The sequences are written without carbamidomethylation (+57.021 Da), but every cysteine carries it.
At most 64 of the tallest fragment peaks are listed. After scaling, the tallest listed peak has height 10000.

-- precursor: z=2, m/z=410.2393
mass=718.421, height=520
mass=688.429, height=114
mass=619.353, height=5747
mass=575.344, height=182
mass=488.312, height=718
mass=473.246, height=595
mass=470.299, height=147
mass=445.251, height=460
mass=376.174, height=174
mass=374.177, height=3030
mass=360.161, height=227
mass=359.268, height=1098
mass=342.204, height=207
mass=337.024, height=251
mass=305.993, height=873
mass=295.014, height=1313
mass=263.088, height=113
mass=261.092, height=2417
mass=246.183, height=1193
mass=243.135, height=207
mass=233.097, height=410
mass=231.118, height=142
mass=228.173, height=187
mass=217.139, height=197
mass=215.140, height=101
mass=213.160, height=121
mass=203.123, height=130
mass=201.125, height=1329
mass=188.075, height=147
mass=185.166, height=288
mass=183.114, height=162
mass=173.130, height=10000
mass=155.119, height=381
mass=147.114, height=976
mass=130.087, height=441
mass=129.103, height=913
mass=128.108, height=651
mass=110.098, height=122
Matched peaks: 147.114 y1 +K, 246.183 y2 +V, 359.268 y3 +L, 488.312 y4 +E, 619.353 y5 +M, 718.421 y6 +V, 201.125 b2 +TV, 129.103 y1-H2O, 130.087 y1-NH3, 228.173 y2-H2O, 470.299 y4-H2O, 183.114 b2-H2O, 173.130 a2, 185.166 int. LV-CO, 203.123 int. VM-CO, 213.160 int. LV, 215.140 int. EL-CO, 231.118 int. VM, 233.097 int. ME-CO, 243.135 int. EL, 261.092 int. ME, 342.204 int. ELV, 360.161 int. VME, 374.177 int. MEL, 473.246 int. VMEL
Top candidate: TVMELVK
ID confidence: firm
Mods: none
Formula: C36H66N8O11S
Precursor error: +8.4 ppm
Matched intensity: 86%
Bond coverage: 6 of 6
Observed mass: 818.464 Da
Order not fixed by the main ion series: none

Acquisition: The sample was obtained from Homo sapiens. For these spectra the fragmentation method was HCD.